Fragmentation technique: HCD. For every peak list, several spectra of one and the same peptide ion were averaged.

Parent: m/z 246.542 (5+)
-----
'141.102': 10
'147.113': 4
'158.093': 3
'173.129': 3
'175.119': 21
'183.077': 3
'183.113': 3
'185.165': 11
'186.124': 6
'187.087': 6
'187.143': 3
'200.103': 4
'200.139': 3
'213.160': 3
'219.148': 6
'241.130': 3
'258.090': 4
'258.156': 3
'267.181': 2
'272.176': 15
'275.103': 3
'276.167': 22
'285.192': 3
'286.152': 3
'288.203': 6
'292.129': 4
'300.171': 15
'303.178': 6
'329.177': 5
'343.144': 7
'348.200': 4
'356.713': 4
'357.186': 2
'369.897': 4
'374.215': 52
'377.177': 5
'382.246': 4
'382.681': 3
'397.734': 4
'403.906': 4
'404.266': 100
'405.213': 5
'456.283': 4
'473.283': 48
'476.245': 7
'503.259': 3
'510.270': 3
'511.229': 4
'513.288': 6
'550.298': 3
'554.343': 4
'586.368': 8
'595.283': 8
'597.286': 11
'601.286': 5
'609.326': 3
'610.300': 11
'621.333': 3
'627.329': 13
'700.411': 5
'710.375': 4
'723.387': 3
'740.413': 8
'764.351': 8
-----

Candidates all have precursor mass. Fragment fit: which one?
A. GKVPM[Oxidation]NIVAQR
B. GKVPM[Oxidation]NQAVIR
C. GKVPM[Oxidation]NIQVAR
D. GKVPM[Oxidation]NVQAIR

Best fit: A

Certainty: 99%
What each peak is:
- y1, 175.12
- y2, 303.18
- y3, 374.22
- y4, 473.28
- y5, 586.37
- y6, 700.41
- b2, 186.12
- b3, 285.19
- b4, 382.25
- y1-NH3, 158.09
- y2-NH3, 286.15
- y3-NH3, 357.19
- b3-H2O, 267.18
- b4-NH3(2+), 183.11